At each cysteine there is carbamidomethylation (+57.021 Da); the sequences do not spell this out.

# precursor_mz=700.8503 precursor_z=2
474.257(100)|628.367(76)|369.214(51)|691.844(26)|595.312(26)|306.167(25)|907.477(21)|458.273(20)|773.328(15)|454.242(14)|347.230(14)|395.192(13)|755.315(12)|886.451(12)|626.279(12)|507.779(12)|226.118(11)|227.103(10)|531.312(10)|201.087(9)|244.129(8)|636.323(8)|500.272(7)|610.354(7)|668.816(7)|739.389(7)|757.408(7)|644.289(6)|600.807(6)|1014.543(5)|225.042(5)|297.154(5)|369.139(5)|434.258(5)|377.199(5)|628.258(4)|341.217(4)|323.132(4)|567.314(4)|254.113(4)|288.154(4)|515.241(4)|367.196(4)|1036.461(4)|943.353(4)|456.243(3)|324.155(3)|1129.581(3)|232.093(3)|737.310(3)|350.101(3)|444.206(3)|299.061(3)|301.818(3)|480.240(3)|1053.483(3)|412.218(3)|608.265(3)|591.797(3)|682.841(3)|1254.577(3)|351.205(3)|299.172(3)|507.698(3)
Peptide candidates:
1. EAADKEEPPSK(lac)K, 90%
Modifications: lactylation on K11 | Molecular formula: C59H97N15O24 | Monoisotopic mass: 1399.6831 Da | Share of listed intensity explained: 44% | Backbone bonds with an ion: 11 of 11 | Species: Homo sapiens | Order not shown by the fragments: none
Peaks accounted for: y2 +K(lac)K at 347.230; y3 +S at 434.258; y4 +P at 531.312; y5 +P at 628.367; y6 +E at 757.408; y7 +E at 886.451; y8 +K at 1014.543; y8(2+) at 507.779; y9 +D at 1129.581; y10(2+) +A at 600.807; y11(2+) +A at 636.323; b2 +EA at 201.087; b5 +ADK at 515.241; b6 +E at 644.289; b7 +E at 773.328; b11 at 1254.577; y5-18 at 610.354; y6-18 at 739.389; y10-18(2+) at 591.797; b3-18 at 254.113; b4-18 at 369.139; b6-18 at 626.279; b7-18 at 755.315; b10-18 at 1036.461; a3 at 244.129; precursor-18(2+) at 691.844; int EP at 227.103; int SK(lac) at 288.154; int EPP at 324.155; int ADKE at 444.206

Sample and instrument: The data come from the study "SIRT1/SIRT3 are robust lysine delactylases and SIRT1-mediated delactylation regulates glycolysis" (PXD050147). organism=Homo sapiens. HepG2 cell lysates were digested in solution with trypsin. Peptides were enriched with pan anti-Kla or pan anti-Kac antibody beads in NETN buffer, eluted with 0.1% TFA, and analysed label-free on a Q Exactive HF. Experimental condition: strain: HepG2; material: cells; health: hepatoblastoma; genotype: SIRT1 knockout; extract: lysine lactylation peptide enrichment (pan anti-Kla). The digesting enzyme was trypsin. These are HCD spectra acquired on Q Exactive HF.